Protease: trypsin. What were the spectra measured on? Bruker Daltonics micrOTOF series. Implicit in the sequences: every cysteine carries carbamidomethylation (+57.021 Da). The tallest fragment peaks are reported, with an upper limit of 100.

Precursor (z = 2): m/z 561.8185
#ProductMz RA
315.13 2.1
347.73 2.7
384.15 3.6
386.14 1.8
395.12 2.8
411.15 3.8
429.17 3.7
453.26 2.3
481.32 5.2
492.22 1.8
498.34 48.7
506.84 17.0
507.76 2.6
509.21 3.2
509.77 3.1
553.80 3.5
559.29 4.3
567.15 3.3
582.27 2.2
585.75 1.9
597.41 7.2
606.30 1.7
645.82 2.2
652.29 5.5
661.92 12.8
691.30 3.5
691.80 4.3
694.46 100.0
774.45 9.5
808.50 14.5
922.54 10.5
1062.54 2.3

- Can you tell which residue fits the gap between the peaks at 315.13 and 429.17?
  Here the gap is 114.04, a match for asparagine (N) with its residue mass of 114.04.

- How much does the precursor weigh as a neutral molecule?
  1121.622 Da, where the mass equals 2 times (m/z − 1.00728).

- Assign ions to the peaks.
  315.13 = b_3 | 429.17 = b_4 | 453.26 = y_8-NH3 2+ | 481.32 = y_4-NH3 | 498.34 = y_4 | 509.21 = b_5-NH3 | 597.41 = y_5 | 694.46 = y_6 | 808.50 = y_7 | 922.54 = y_8

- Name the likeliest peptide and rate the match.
  AENNPVPLIR (prob. 99%)

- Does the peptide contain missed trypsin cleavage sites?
  The peptide contains none.